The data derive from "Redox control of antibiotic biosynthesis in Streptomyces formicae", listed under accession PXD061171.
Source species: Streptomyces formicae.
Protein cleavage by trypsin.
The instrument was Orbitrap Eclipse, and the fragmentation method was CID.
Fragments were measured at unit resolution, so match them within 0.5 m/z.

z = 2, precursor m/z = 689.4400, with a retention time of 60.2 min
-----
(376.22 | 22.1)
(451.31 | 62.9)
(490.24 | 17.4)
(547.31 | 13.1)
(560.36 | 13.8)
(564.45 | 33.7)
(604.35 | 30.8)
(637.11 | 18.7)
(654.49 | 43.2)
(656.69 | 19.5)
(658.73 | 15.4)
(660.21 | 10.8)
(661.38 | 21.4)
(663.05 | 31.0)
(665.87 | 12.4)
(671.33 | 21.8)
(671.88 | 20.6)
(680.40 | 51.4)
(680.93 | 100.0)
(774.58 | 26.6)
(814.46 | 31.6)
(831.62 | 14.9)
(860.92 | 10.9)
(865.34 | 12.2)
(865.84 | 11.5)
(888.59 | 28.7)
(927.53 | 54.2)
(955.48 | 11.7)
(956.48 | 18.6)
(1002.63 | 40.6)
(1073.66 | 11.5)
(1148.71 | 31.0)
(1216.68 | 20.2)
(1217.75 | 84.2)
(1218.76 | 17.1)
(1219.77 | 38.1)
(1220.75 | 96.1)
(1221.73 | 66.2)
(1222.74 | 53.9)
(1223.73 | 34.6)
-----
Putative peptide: (tmtpro)-ANGGPILK(tmtpro)
Posterior probability: 99%
Mods: a TMTpro tag on the N-terminus and a TMTpro tag on K8; Chemical formula: C50[13C]14H110N12[15N]4O16; Theoretical neutral mass: 1376.8637 Da; Mass error: +1.3 ppm; Bonds covered: 6 of 7; Taxon: Streptomyces formicae; Order not fixed by the main ion series: P5-I6
Fragment annotation: {"451.31": "y(1)", "564.45": "y(2)", "774.58": "y(4)", "831.62": "y(5)", "888.59": "y(6)", "1002.63": "y(7)", "376.22": "b(1)", "490.24": "b(2)", "547.31": "b(3)", "604.35": "b(4)", "814.46": "b(6)", "927.53": "b(7)", "680.40": "precursor-H2O^2+"}